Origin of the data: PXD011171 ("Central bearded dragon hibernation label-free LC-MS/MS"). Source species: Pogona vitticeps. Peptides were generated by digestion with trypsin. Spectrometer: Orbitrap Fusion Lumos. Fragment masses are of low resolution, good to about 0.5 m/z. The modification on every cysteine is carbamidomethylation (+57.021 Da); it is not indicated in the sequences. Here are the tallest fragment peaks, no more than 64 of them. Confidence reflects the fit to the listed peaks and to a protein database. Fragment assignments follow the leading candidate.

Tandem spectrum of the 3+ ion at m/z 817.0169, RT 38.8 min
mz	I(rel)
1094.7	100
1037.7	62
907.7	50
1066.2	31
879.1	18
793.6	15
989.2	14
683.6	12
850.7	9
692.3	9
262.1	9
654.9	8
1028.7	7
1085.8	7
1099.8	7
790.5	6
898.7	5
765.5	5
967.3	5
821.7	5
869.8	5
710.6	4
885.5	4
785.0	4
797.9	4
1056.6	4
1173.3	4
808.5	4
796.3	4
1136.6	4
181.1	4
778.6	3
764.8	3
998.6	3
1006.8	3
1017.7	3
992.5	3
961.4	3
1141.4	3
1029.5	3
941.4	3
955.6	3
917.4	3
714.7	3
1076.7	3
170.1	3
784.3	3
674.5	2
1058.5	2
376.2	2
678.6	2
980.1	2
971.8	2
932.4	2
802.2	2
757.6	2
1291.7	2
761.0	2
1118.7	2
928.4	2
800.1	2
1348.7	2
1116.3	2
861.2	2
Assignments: 654.9 y15²⁺; 683.6 y16²⁺ +G; 764.8 y17²⁺ +Y; 850.7 y19²⁺ +GN; 879.1 y20²⁺ +G; 907.7 y21²⁺ +G; 989.2 y22²⁺ +Y; 1037.7 y23²⁺ +P; 692.3 y23³⁺; 1066.2 y24²⁺ +G; 376.2 b4; 1141.4 b12; 992.5 y11-H2O; 262.1 y2 or b2; 1094.7 y25²⁺ or b25²⁺
Assignment: NM[Oxidation]GGPYGGGNYGPGGSGGSGGYGGRSR
Confidence in the match: 90%
Theoretical neutral mass: 2448.0261 Da | Precursor error: +1.1 ppm | Share of listed intensity explained: 65% | Bonds covered: 9 of 26 | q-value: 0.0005 | Taxon: Pogona vitticeps | Stretches of unproven order: N1-G3, G9-N10, P13-R27